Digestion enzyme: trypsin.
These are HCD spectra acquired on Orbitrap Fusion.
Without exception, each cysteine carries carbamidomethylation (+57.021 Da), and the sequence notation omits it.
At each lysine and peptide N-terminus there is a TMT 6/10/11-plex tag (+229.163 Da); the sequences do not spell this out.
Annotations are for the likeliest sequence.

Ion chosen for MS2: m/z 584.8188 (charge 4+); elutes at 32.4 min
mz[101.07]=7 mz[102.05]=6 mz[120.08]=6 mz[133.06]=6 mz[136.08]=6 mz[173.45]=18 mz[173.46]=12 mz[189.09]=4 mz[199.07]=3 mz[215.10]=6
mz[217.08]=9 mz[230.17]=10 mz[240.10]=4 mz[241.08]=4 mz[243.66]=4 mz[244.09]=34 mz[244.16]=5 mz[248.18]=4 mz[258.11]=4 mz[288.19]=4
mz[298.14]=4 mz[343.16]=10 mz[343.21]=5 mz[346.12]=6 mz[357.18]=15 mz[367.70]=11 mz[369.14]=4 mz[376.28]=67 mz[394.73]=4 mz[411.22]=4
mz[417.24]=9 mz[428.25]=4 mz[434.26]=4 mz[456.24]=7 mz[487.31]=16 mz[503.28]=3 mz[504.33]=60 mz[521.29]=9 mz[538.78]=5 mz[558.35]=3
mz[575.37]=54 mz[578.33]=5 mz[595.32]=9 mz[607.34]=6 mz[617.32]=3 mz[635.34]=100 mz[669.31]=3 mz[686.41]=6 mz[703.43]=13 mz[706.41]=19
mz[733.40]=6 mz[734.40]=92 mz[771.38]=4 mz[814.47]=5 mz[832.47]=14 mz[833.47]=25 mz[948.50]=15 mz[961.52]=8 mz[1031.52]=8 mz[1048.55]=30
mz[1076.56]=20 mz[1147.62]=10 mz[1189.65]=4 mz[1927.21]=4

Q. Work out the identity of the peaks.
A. {"b4": 635.34, "b5": 734.40, "y1": 376.28, "y2": 504.33, "y3": 575.37, "int. DQ": 244.09, "y7": 1048.55, "b6": 833.47, "b8": 1076.56, "a5": 706.41, "y2-NH3": 487.31, "int. DQL": 357.18, "b7": 948.50, "y5": 832.47, "y4": 703.43, "int. VDQ": 343.16, "intact tag": 230.17, "y8": 1147.62, "b3": 521.29, "int. SE": 217.08, "y7-NH3": 1031.52, "y6": 961.52, "immonium Q": 101.07, "int. VDQL": 456.24, "y4-NH3": 686.41, "int. SEE": 346.12, "immonium F": 120.08, "a4": 607.34, "int. VD": 215.10, "immonium E": 102.05, "y2-NH3++": 244.16, "y5-H2O": 814.47, "int. EQ-H2O": 240.10, "int. QLVS": 428.25, "int. EQ": 258.11, "int. SE-CO": 189.09, "b2": 434.26, "b9": 1189.65, "y3++": 288.19, "b3-H2O": 503.28, "int. SE-H2O": 199.07, "b4-H2O": 617.32, "y3-NH3": 558.35}

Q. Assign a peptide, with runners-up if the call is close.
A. FGSNVVDQLVSEEQAQK 99%